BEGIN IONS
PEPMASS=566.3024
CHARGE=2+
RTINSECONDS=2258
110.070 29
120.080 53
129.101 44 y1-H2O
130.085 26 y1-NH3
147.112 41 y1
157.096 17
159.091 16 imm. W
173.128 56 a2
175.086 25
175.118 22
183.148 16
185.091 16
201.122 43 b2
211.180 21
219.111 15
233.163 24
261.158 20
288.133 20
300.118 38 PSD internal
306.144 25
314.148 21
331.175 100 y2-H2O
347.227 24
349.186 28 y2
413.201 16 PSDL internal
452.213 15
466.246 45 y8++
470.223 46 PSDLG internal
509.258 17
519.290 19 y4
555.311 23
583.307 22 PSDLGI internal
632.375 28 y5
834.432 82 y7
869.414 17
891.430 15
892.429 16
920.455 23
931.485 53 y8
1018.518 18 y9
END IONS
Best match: ISPSDLGIW(+15.99)K
Estimated probability: 0.90
PTMs: oxidation on W9 | Formula: C52H82N12O16 | Share of listed intensity explained: 60% | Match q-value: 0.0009 | Organism: Flavobacterium johnsoniae | Order taken from the database: S4-D5, G7-I8

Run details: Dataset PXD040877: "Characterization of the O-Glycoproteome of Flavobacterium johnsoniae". The sample was taken from Flavobacterium johnsoniae UW101. Experimental condition: strain: UW101; material: soluble fraction; extract: SDS-PAGE gel bands, trypsin digest. The proteins had been digested by trypsin. Instrument used: Orbitrap Fusion Lumos.